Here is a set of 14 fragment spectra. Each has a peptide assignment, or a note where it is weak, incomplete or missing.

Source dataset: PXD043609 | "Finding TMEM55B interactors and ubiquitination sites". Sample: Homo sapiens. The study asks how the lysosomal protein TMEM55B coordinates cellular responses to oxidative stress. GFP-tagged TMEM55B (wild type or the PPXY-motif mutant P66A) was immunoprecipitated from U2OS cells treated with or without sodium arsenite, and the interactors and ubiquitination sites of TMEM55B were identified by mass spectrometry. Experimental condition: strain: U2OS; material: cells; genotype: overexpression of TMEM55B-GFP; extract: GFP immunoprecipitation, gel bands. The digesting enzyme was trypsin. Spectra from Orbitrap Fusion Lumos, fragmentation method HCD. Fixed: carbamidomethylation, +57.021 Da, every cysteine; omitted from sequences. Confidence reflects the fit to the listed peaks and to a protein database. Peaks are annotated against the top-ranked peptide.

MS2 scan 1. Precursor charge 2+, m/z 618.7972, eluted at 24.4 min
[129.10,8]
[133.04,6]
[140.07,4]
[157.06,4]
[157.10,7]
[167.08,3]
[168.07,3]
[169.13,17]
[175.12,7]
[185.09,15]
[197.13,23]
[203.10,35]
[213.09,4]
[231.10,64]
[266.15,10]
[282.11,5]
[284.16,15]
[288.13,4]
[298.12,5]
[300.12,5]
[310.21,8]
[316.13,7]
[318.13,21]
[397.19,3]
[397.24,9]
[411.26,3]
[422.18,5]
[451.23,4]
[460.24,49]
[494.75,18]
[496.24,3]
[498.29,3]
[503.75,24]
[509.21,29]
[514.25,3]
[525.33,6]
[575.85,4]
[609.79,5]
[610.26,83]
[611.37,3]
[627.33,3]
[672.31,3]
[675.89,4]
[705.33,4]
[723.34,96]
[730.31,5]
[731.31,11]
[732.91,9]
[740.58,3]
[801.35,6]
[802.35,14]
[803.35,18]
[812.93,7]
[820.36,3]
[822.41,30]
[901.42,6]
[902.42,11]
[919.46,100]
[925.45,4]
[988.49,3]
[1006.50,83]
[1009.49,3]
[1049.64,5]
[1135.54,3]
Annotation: 175.12 is y1 | 422.18 is y3 | 509.21 is y4 | 610.26 is y5 | 723.34 is y6 | 822.41 is y7 | 919.46 is y8 | 460.24 is y8^2 | 1006.50 is y9 | 503.75 is y9^2 | 1135.54 is y10 | 231.10 is b2 | 318.13 is b3 | 514.25 is b5 | 627.33 is b6 | 705.33 is y6-18 | 451.23 is y8-18^2 | 988.49 is y9-18 | 494.75 is y9-18^2 | 213.09 is b2-18 | 300.12 is b3-18 | 496.24 is b5-18 | 203.10 is a2 | 609.79 is p-18^2 | 157.10 is int SP-28 | 167.08 is int SP-18 | 169.13 is int PV-28 | 185.09 is int SP | 197.13 is int PV | 266.15 is int SPV-18 | 284.16 is int SPV | 310.21 is int PVL | 397.24 is int SPVL | 411.26 is int PVLT | 498.29 is int PVLTS | 133.04 is imm(C(cam))
Shortlist:
1. TESPVLTSSCR (prob. 99%)
PTMs: only the fixed ones
Share of listed intensity explained: 83%
Cleavages seen: 9 of 10
Taxon: Homo sapiens
Order not fixed by the main ion series: S9-C10

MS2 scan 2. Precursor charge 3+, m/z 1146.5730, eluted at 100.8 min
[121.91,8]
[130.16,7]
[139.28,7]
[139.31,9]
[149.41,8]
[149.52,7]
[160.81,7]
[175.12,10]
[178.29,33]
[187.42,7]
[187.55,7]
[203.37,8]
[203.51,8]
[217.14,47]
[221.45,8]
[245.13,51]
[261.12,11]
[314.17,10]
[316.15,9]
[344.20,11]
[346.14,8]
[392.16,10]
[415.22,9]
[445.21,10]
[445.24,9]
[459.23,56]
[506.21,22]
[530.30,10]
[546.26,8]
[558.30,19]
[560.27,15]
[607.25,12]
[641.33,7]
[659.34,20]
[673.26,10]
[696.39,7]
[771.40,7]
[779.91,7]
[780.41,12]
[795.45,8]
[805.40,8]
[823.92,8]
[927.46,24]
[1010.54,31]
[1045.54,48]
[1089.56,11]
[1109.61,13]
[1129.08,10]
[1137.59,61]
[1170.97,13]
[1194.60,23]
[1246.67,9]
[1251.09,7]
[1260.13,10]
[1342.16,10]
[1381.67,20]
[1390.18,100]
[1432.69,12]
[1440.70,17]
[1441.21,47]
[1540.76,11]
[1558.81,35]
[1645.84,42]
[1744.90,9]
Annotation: 175.12 is y1 | 696.39 is y5 | 795.45 is y6 | 1010.54 is y8 | 1109.61 is y9 | 1246.67 is y10 | 1558.81 is y13 | 779.91 is y13^2 | 1645.84 is y14 | 1744.90 is y15 | 1045.54 is y18^2 | 1137.59 is y20^2 | 1194.60 is y21^2 | 1260.13 is y22^2 | 1390.18 is y24^2 | 1440.70 is y25^2 | 245.13 is b2 | 344.20 is b3 | 459.23 is b4 | 558.30 is b5 | 659.34 is b6 | 771.40 is y13-17^2 | 1129.08 is y20-17^2 | 1381.67 is y24-17^2 | 641.33 is b6-18 | 217.14 is a2 | 530.30 is a5 | 261.12 is int PY | 314.17 is int VDV | 316.15 is int DVT | 392.16 is int PYM | 415.22 is int VDVT | 445.24 is int PFTV | 506.21 is int PYMN | 780.41 is y13^2 isotope | 1441.21 is y25^2 isotope
Shortlist:
1. MIVDVTPYMNPSPFTVSPNTHVSQVFNLFR (prob. 99%)
PTMs: none
Share of listed intensity explained: 74%
Cleavages seen: 18 of 29
Taxon: Homo sapiens
Order not fixed by the main ion series: M1-I2, P7-Y8, P11-S12, P13-T15, P18-T20, S23-Q24, F26-F29

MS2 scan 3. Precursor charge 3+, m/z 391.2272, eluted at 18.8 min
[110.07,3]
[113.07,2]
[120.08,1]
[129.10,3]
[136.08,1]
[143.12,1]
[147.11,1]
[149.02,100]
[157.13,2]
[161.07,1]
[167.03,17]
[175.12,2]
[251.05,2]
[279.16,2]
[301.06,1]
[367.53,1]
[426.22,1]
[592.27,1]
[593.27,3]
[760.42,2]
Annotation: 147.11 is y1 | 760.42 is y6 | 129.10 is y1-18 | 143.12 is a2
Shortlist:
1. VAIQKEDLQK (prob. 60%)

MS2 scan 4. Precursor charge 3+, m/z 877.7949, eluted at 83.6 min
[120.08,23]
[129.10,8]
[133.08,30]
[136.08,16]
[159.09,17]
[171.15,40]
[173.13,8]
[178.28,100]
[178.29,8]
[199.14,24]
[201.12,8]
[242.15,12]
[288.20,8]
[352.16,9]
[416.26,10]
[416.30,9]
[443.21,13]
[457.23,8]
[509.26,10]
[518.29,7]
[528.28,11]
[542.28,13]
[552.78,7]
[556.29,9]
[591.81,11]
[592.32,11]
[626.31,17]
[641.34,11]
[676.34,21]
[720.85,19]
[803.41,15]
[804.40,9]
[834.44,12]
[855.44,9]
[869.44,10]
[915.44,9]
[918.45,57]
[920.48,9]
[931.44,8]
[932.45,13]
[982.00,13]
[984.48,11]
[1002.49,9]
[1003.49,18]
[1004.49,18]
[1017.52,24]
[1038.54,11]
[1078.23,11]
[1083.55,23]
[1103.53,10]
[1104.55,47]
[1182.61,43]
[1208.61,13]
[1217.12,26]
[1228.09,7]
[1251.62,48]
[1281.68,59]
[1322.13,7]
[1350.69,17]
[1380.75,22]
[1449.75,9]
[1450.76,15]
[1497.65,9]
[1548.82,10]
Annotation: 416.30 is y3 | 918.45 is y7 | 1017.52 is y8 | 509.26 is y8^2 | 1104.55 is y9 | 552.78 is y9^2 | 1251.62 is y10 | 626.31 is y10^2 | 1350.69 is y11 | 1449.75 is y12 | 1548.82 is y13 | 982.00 is y16^2 | 1038.54 is y17^2 | 1217.12 is y20^2 | 199.14 is b2 | 443.21 is b4 | 556.29 is b5 | 920.48 is b8 | 1083.55 is b9 | 542.28 is b9^2 | 1182.61 is b10 | 591.81 is b10^2 | 1281.68 is b11 | 641.34 is b11^2 | 1380.75 is b12 | 129.10 is y1-18 | 1208.61 is y20-17^2 | 171.15 is a2 | 457.23 is int VEDL | 528.28 is int EELR | 120.08 is imm(F) | 136.08 is imm(Y) | 592.32 is b10^2 isotope | 1450.76 is y12 isotope
Shortlist:
1. VVEDLINHYVVVFSVDEEELRK (prob. 99%)
PTMs: none
Share of listed intensity explained: 61%
Cleavages seen: 13 of 21
Taxon: Homo sapiens
Order not fixed by the main ion series: E3-D4, N7-H8, D16-E19, L20-K22

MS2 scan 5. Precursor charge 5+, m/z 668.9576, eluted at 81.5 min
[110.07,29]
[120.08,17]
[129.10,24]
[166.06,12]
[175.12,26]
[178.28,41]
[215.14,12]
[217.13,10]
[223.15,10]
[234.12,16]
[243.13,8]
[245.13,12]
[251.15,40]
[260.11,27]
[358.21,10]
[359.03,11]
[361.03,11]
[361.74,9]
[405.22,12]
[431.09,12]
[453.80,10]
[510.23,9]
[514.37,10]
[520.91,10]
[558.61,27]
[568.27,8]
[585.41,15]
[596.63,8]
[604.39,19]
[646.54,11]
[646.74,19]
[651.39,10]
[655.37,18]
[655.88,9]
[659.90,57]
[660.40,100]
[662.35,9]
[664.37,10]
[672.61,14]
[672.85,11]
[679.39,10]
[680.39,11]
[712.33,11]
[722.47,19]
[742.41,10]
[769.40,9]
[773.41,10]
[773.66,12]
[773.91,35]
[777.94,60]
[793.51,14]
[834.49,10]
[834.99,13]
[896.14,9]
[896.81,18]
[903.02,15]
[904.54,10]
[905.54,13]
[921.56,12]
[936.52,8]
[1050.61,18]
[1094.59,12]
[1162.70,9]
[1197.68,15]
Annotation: 175.12 is y1 | 514.37 is y4 | 585.41 is y5 | 722.47 is y6 | 361.74 is y6^2 | 793.51 is y7 | 921.56 is y8 | 1050.61 is y9 | 1197.68 is y10 | 655.88 is y11^2 | 777.94 is y13^2 | 834.49 is y14^2 | 664.37 is y17^3 | 896.14 is y24^3 | 251.15 is b2 | 405.22 is b4 | 655.37 is b6 | 558.61 is b16^3 | 904.54 is y8-17 | 223.15 is a2 | 358.21 is int LPF | 110.07 is imm(H) | 120.08 is imm(F) | 834.99 is y14^2 isotope
Shortlist:
1. LHGPLHPEGLSPDGHELPFLFEQAHALLLR (prob. 99%)
PTMs: none
Share of listed intensity explained: 39%
Cleavages seen: 15 of 29
Taxon: Homo sapiens
Order not fixed by the main ion series: L1-H2, G3-P4, L5-H6, P7-D13, G14-E16, P18-F19

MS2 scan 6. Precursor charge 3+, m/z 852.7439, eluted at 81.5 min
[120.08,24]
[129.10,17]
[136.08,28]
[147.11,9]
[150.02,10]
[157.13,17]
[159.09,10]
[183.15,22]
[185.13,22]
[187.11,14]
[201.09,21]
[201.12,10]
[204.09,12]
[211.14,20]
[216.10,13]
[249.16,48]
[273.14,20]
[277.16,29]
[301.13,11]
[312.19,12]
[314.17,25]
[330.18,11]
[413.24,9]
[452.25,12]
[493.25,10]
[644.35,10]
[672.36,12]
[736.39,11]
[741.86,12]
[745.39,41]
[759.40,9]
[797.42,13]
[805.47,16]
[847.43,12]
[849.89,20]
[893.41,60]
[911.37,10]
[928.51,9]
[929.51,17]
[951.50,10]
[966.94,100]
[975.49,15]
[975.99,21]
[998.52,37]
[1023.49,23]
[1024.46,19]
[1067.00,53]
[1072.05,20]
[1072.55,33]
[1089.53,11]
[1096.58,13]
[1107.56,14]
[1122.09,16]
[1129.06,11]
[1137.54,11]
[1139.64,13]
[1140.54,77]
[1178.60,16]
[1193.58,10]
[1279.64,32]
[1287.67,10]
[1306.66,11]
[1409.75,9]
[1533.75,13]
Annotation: 741.86 is y12^2 | 849.89 is y14^2 | 893.41 is y15^2 | 966.94 is y16^2 | 1023.49 is y17^2 | 1067.00 is y18^2 | 1140.54 is y19^2 | 277.16 is b2 | 493.25 is b4-18 | 249.16 is a2 | 120.08 is imm(F) | 136.08 is imm(Y)
Shortlist:
1. YIFSLFSSESGNYVIREEMER (prob. 90%)
PTMs: none
Share of listed intensity explained: 38%
Cleavages seen: 7 of 20
Taxon: Homo sapiens
Order not fixed by the main ion series: Y1-I2, S8-E9, S10-R21

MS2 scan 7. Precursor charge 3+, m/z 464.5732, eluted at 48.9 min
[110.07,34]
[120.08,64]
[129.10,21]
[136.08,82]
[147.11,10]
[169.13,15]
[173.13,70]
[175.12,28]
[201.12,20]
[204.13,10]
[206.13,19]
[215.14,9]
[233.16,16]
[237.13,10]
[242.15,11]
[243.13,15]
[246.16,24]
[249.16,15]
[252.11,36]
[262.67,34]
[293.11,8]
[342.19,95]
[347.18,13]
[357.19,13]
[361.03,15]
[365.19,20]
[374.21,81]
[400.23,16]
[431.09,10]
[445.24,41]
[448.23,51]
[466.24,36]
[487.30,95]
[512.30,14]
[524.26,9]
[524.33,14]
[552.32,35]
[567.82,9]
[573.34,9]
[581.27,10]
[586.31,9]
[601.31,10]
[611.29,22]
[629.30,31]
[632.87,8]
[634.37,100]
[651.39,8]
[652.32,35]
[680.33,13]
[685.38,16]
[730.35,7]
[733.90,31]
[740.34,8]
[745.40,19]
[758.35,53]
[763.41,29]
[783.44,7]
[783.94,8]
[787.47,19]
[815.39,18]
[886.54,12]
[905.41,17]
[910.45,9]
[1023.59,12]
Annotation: 175.12 is y1 | 246.16 is y2 | 374.21 is y3 | 487.30 is y4 | 634.37 is y5 | 763.41 is y6 | 252.11 is b2 | 365.19 is b3 | 466.24 is b4 | 629.30 is b5 | 758.35 is b6 | 905.41 is b7 | 357.19 is y3-17 | 745.40 is y6-18 | 347.18 is b3-18 | 448.23 is b4-18 | 611.29 is b5-18 | 740.34 is b6-18 | 601.31 is a5 | 730.35 is a6 | 215.14 is int LT | 242.15 is int LQ | 293.11 is int YE | 110.07 is imm(H) | 120.08 is imm(F) | 136.08 is imm(Y)
Shortlist:
1. HNLTYEFLQAR (prob. 99%)
PTMs: none
Share of listed intensity explained: 55%
Cleavages seen: 9 of 10
Taxon: Homo sapiens
Order not fixed by the main ion series: H1-N2

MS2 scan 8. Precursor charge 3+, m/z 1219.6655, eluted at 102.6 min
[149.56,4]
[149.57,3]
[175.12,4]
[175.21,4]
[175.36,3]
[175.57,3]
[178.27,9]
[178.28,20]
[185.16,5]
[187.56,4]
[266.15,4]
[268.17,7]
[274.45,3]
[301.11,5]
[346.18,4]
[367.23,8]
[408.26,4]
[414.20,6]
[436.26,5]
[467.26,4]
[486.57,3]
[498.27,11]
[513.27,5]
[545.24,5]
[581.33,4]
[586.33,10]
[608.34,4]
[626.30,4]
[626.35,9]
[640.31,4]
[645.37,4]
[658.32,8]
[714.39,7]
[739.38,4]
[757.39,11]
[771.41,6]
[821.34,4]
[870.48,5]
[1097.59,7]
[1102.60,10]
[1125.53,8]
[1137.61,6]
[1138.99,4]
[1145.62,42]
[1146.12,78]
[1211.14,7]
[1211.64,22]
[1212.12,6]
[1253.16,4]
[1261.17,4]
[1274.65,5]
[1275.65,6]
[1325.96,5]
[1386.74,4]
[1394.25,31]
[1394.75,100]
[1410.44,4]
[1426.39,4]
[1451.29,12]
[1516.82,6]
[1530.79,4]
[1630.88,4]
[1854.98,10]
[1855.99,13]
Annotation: 175.12 is y1 | 346.18 is y3 | 645.37 is y6 | 1102.60 is y10 | 1274.65 is y12 | 1530.79 is y14 | 1854.98 is y17 | 1145.62 is y22^2 | 1211.14 is y23^2 | 1394.25 is y27^2 | 513.27 is b6 | 626.35 is b7 | 757.39 is b8 | 870.48 is b9 | 608.34 is b7-18 | 739.38 is b8-18 | 185.16 is a2 | 266.15 is int PPA | 268.17 is int LPG | 301.11 is int GGAD | 367.23 is int PGLV | 436.26 is int PPAGL | 498.27 is int PGLVM | 1146.12 is y22^2 isotope | 1275.65 is y12 isotope | 1394.75 is y27^2 isotope | 1855.99 is y17 isotope
Shortlist:
1. LVGGADLMLPGLVMPPAGLPQVQKGDLCAISLVGNR (prob. 90%)
PTMs: only the fixed ones
Share of listed intensity explained: 64%
Cleavages seen: 13 of 35
Taxon: Homo sapiens
Order not fixed by the main ion series: L1-D6, P10-V13, P15-L19, P20-V22, Q23-K24, G25-D26, L27-I30, S31-V33, G34-N35

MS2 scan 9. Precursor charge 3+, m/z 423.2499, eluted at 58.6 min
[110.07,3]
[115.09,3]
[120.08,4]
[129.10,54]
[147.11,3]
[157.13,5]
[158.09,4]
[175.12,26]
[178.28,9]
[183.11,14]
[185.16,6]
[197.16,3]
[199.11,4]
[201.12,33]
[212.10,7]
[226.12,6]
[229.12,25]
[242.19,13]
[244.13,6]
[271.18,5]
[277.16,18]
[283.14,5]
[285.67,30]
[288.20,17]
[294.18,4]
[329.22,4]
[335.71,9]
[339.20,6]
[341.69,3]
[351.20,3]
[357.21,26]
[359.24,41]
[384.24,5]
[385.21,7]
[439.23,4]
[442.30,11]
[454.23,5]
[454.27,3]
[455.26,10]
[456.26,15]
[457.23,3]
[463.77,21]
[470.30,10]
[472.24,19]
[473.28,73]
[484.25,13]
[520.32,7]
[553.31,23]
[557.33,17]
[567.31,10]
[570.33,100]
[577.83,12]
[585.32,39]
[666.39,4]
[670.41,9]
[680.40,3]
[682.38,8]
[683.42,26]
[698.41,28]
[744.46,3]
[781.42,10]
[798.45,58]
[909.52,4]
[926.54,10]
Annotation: 175.12 is y1 | 288.20 is y2 | 359.24 is y3 | 473.28 is y4 | 570.33 is y5 | 285.67 is y5^2 | 683.42 is y6 | 798.45 is y7 | 926.54 is y8 | 463.77 is y8^2 | 520.32 is y9^2 | 577.83 is y10^2 | 229.12 is b2 | 470.30 is b4 | 585.32 is b5 | 698.41 is b6 | 158.09 is y1-17 | 271.18 is y2-17 | 456.26 is y4-17 | 553.31 is y5-17 | 277.16 is y5-17^2 | 666.39 is y6-17 | 781.42 is y7-17 | 567.31 is b5-18 | 680.40 is b6-18 | 201.12 is a2 | 442.30 is a4 | 557.33 is a5 | 670.41 is a6 | 212.10 is int PN | 242.19 is int LK | 244.13 is int KD | 283.14 is int PNA | 357.21 is int DLK | 454.27 is int KDIP | 472.24 is int DLKD
Shortlist:
1. LDLKDIPNAIR (prob. 99%)
PTMs: none
Share of listed intensity explained: 79%
Cleavages seen: 10 of 10
Taxon: Homo sapiens
Order not fixed by the main ion series: none

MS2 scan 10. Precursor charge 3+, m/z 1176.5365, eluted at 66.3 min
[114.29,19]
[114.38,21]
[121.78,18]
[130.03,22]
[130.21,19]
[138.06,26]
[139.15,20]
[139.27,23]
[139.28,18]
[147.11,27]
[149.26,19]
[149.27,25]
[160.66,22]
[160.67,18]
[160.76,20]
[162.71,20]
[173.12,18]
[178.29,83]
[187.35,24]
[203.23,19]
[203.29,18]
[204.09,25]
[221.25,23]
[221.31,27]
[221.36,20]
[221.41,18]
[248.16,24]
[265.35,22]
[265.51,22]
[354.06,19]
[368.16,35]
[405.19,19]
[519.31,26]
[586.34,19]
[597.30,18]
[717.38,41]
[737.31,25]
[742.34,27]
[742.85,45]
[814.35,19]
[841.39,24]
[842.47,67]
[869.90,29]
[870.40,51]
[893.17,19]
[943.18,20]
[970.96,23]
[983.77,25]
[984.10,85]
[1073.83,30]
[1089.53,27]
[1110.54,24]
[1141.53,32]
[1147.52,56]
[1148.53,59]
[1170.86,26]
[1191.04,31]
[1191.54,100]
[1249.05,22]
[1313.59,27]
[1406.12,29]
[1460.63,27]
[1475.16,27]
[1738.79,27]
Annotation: 147.11 is y1 | 248.16 is y2 | 519.31 is y5 | 842.47 is y8 | 1089.53 is y10 | 742.34 is y13^2 | 841.39 is y15^2 | 1738.79 is y16 | 869.90 is y16^2 | 1191.04 is y22^2 | 1406.12 is y25^2 | 368.16 is b3 | 717.38 is b6 | 1147.52 is b9 | 1460.63 is b12 | 1170.86 is p-17^3 | 742.85 is y13^2 isotope | 870.40 is y16^2 isotope | 1148.53 is b9 isotope
Shortlist:
1. FYGLVHWEDPTDESLGPTPCHCSPPEGTITK (prob. 90%)
PTMs: only the fixed ones
Share of listed intensity explained: 36%
Cleavages seen: 12 of 30
Taxon: Homo sapiens
Order not fixed by the main ion series: F1-G3, L4-H6, W7-D9, P10-D12, E13-L15, P17-T18, P19-H21, C22-S23, P24-E26, G27-I29

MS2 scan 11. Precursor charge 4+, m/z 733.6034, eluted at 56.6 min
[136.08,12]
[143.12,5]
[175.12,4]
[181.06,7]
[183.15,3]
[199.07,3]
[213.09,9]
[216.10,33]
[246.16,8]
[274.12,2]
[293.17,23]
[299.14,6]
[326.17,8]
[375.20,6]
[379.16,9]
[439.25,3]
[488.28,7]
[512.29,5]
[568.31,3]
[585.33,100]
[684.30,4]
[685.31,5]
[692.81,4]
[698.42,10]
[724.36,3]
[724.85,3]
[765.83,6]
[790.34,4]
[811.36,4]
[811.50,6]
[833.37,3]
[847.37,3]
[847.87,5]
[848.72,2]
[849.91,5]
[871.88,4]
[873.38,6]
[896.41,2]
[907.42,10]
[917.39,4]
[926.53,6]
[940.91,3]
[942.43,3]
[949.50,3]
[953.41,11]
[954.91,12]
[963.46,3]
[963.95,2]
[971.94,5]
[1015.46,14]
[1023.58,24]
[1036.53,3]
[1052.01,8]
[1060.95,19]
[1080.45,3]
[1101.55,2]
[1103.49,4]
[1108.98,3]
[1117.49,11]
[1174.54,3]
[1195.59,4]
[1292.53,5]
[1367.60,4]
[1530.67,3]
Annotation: 175.12 is y1 | 246.16 is y2 | 375.20 is y3 | 488.28 is y4 | 585.33 is y5 | 293.17 is y5^2 | 698.42 is y6 | 811.50 is y7 | 926.53 is y8 | 1023.58 is y9 | 512.29 is y9^2 | 1052.01 is y19^2 | 1101.55 is y20^2 | 1195.59 is y22^2 | 216.10 is b2 | 379.16 is b3 | 873.38 is b16^2 | 954.91 is b17^2 | 1060.95 is b19^2 | 1117.49 is b20^2 | 568.31 is y5-17 | 199.07 is b2-17 | 811.36 is b7-18 | 1108.98 is b20-17^2 | 213.09 is int PD | 326.17 is int PDL | 439.25 is int PDLL | 136.08 is imm(Y)
Shortlist:
1. SQYYSTVGGSHPHSEQYPDLLPLEAR (prob. 99%)
PTMs: none
Share of listed intensity explained: 69%
Cleavages seen: 15 of 25
Taxon: Homo sapiens
Order not fixed by the main ion series: S1-Q2, S5-T6, G8-Q16

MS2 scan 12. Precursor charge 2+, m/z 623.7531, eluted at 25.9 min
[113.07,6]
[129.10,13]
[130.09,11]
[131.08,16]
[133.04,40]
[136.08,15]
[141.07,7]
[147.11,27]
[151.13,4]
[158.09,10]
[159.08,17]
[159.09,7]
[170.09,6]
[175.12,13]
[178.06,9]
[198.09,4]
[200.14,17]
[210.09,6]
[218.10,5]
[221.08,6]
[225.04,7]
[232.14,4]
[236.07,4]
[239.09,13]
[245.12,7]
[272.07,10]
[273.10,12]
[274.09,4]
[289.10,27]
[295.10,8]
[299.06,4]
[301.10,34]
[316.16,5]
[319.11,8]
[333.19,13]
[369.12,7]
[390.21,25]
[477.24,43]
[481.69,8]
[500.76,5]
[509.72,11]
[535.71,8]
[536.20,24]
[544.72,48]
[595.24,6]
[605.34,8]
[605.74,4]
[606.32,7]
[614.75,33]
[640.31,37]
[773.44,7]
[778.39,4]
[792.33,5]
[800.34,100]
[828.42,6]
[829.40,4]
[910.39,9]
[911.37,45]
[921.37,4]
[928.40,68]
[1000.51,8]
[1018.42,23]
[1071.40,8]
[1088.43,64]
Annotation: 147.11 is y1 | 333.19 is y2 | 390.21 is y3 | 477.24 is y4 | 640.31 is y5 | 800.34 is y6 | 928.40 is y7 | 1088.43 is y8 | 544.72 is y8^2 | 595.24 is y9^2 | 159.08 is b2 | 319.11 is b3 | 129.10 is y1-18 | 130.09 is y1-17 | 316.16 is y2-17 | 910.39 is y7-18 | 911.37 is y7-17 | 1071.40 is y8-17 | 535.71 is y8-18^2 | 536.20 is y8-17^2 | 141.07 is b2-18 | 301.10 is b3-18 | 131.08 is a2 | 614.75 is p-18^2 | 289.10 is int CQ | 133.04 is imm(C(cam)) | 136.08 is imm(Y) | 159.09 is imm(W)
Shortlist:
1. GTCQCYSGWK (prob. 99%)
PTMs: only the fixed ones
Share of listed intensity explained: 74%
Cleavages seen: 9 of 9
Taxon: Homo sapiens
Order not fixed by the main ion series: none

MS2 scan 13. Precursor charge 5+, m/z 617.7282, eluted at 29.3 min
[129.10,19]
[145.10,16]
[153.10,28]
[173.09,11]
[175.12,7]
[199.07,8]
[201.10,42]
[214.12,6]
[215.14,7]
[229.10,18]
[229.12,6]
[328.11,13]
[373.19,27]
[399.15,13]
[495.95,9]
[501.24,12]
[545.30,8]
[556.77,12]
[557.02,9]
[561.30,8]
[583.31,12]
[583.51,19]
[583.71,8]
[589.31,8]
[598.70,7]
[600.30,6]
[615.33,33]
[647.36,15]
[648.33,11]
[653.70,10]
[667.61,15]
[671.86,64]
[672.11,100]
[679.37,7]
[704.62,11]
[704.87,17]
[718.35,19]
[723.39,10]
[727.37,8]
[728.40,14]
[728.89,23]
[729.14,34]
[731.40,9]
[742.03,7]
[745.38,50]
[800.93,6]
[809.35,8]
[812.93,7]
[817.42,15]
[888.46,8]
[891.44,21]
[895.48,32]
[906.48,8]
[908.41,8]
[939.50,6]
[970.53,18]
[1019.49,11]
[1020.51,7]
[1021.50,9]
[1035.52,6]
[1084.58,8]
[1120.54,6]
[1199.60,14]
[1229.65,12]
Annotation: 175.12 is y1 | 561.30 is y5 | 648.33 is y6 | 745.38 is y7 | 373.19 is y7^2 | 1229.65 is y12 | 615.33 is y12^2 | 679.37 is y13^2 | 495.95 is y14^3 | 800.93 is y15^2 | 895.48 is y25^3 | 583.31 is y27^5 | 173.09 is b2 | 727.37 is y7-18 | 970.53 is y18-18^2 | 145.10 is a2 | 583.51 is y27^5 isotope | 583.71 is y27^5 2nd isotope
Shortlist:
1. ATPMPSRPSTTPFIDKKPTSAKPSSTTPR (prob. 90%)
PTMs: none
Share of listed intensity explained: 29%
Cleavages seen: 10 of 28
Taxon: Homo sapiens
Order not fixed by the main ion series: A1-T2, P3-M4, P5-I14, P18-K22, S25-P28

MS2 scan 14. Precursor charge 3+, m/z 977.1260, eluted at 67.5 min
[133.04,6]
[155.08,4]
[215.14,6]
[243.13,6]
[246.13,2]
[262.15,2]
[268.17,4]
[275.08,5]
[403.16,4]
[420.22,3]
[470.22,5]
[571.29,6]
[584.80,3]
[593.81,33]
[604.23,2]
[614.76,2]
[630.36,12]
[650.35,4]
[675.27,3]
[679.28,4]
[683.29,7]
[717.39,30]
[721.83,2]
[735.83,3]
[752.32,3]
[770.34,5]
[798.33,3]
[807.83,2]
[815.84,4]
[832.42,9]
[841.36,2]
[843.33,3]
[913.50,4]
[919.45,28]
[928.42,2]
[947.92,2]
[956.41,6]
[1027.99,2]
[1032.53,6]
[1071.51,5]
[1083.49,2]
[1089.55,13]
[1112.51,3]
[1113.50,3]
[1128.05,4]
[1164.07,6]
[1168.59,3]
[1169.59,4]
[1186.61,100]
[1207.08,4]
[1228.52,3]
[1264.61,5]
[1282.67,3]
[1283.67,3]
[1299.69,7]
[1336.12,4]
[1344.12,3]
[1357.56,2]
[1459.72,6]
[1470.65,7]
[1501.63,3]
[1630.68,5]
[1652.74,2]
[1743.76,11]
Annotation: 262.15 is y2 | 420.22 is y4 | 630.36 is y6 | 717.39 is y7 | 832.42 is y8 | 919.45 is y9 | 1032.53 is y10 | 1089.55 is y11 | 1186.61 is y12 | 593.81 is y12^2 | 1299.69 is y13 | 650.35 is y13^2 | 1459.72 is y14 | 1027.99 is y19^2 | 1071.51 is y20^2 | 1128.05 is y21^2 | 1207.08 is y23^2 | 1344.12 is y25^2 | 243.13 is b2 | 403.16 is b3 | 604.23 is b5 | 675.27 is b6 | 1083.49 is b10 | 1357.56 is b12 | 679.28 is b12^2 | 1470.65 is b13 | 735.83 is b13^2 | 1630.68 is b14 | 815.84 is b14^2 | 1743.76 is b15 | 1168.59 is y12-18 | 1169.59 is y12-17 | 584.80 is y12-18^2 | 1282.67 is y13-17 | 928.42 is b9-18 | 215.14 is a2 | 155.08 is int PG | 268.17 is int LPG | 275.08 is int CN | 470.22 is int PGLSD | 133.04 is imm(C(cam)) | 1283.67 is y13-17 isotope
Shortlist:
1. LECNSAISAHCNLCLPGLSDSPISASR (prob. 99%)
PTMs: only the fixed ones
Share of listed intensity explained: 82%
Cleavages seen: 20 of 26
Taxon: Homo sapiens
Order not fixed by the main ion series: L1-E2, A9-H10, C11-N12, P22-I23, S24-A25, S26-R27